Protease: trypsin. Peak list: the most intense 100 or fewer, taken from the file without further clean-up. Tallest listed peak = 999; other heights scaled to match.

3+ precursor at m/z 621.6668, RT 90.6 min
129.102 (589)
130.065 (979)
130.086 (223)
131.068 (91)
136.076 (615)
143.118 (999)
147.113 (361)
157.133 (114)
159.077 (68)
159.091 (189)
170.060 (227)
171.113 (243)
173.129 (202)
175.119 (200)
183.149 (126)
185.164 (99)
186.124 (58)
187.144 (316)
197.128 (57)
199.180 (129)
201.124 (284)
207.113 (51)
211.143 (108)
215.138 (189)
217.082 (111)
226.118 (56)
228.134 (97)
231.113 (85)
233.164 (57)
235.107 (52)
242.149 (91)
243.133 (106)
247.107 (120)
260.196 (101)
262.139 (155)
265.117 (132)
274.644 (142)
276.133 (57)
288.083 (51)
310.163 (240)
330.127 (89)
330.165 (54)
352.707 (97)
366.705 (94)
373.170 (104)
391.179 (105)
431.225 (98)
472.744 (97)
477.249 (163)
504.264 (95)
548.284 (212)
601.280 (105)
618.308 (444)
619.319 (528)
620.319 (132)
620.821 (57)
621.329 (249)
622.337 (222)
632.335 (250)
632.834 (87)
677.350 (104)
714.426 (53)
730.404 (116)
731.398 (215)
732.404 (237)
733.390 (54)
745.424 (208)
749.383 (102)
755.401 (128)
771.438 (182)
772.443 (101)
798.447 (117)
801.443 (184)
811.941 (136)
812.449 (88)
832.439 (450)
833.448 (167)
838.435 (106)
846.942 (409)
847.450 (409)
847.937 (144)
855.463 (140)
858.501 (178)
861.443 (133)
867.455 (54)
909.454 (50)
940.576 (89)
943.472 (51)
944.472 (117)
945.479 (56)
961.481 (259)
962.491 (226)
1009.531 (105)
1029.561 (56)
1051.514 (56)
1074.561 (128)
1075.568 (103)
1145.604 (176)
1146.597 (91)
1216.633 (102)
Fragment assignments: 129.10: y1-H2O, 130.09: y1-NH3, 143.12: a2, 147.11: y1, 171.11: b2, 262.14: y2, 373.17: y3-H2O, 391.18: y3, 504.26: y4, 548.28: int. PIEHA, 601.28: y5-NH3, 618.31: y5, 619.32: int. PIEHAA, 620.32: int. PIEHAA isotope, 677.35: y12++, 731.40: y6, 801.44: b15++, 832.44: y7, 833.45: y7 isotope, 838.44: y15-NH3++, 846.94: y15++, 847.45: y15++ isotope, 943.47: y8-H2O, 944.47: y8-NH3, 945.48: y8-NH3 isotope, 961.48: y8, 962.49: y8 isotope, 1074.56: y9, 1075.57: y9 isotope, 1145.60: y10, 1216.63: y11
Match: GLPIEHAAIETINLEDK
Confidence: 99%
PTMs: none
Theoretical neutral mass: 1861.9785 Da
Mass error: +0.0 ppm
Cleavages seen: 13 of 16
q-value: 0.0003
Neutral mass: 1861.979 Da
Residues the ladder does not order: G1-L2, P3-E5